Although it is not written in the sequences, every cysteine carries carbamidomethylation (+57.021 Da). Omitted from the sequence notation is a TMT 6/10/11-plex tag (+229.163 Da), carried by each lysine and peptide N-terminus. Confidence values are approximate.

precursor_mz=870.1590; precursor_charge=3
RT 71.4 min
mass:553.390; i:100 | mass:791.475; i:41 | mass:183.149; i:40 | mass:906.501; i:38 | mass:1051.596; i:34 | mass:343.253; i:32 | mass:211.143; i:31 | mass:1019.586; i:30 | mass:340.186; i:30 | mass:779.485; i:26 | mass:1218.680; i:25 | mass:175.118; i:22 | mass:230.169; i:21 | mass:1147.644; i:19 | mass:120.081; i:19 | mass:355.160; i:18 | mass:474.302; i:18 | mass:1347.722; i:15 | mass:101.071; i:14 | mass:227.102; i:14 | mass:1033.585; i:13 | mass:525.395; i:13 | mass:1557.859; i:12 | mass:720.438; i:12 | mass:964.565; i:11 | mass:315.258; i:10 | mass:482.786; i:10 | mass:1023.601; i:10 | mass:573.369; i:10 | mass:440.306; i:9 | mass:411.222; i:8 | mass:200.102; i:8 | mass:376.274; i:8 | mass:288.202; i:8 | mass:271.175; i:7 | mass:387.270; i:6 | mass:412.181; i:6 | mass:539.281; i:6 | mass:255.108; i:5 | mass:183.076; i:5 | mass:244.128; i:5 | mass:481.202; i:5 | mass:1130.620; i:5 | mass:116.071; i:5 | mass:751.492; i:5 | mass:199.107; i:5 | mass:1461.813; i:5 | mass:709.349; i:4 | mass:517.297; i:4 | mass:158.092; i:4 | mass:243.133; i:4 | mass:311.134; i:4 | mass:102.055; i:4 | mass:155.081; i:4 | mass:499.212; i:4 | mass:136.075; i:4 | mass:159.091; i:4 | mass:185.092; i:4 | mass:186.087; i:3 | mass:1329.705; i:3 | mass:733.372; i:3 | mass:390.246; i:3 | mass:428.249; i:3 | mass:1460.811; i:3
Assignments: [(553.390, "b3"), (791.475, "y7"), (183.149, "internal PL-28"), (906.501, "y8"), (1051.596, "b8"), (343.253, "b1"), (211.143, "internal PL"), (1019.586, "y9"), (340.186, "internal LPE"), (779.485, "b5"), (1218.680, "y11"), (175.118, "y1"), (230.169, "cleaved tag"), (1147.644, "y10"), (120.081, "F immonium"), (355.160, "internal PEQ"), (474.302, "y4"), (1347.722, "y12"), (101.071, "Q immonium"), (227.102, "internal PE"), (1033.585, "b8-18"), (525.395, "a3"), (1557.859, "y14"), (720.438, "y6"), (964.565, "b7"), (315.258, "a1"), (1023.601, "a8"), (573.369, "y5"), (440.306, "b2"), (411.222, "internal PLEA"), (200.102, "internal AQ"), (288.202, "y2"), (271.175, "y2-17"), (387.270, "y3"), (412.181, "internal PEQG"), (539.281, "internal PLEAQ"), (751.492, "a5"), (199.107, "internal PE-28"), (1461.813, "b12"), (158.092, "y1-17"), (243.133, "internal LE"), (102.055, "E immonium"), (499.212, "internal PEQGS"), (185.092, "internal SP"), (186.087, "internal QG"), (1329.705, "y12-18"), (1460.811, "y13")]
What it could be:
  LPLPEQGSPLEAQLDAFVSVLR (0.99)
Error: +2.9 ppm; Bonds covered: 19 of 21; Protein's organism: Homo sapiens; Measured neutral mass: 2607.455 Da

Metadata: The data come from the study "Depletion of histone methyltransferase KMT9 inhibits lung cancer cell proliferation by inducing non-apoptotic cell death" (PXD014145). organism=Homo sapiens. Conditions of this sample: strain: A549; material: cells; time: 3 days after transfection; medium: DMEM with 10% fetal calf serum; mixed conditions: siControl and siKMT9alpha knock-down, 4 replicates each. Enzymatic digestion was performed using trypsin. Precursors were fragmented using HCD; instrument: Q Exactive.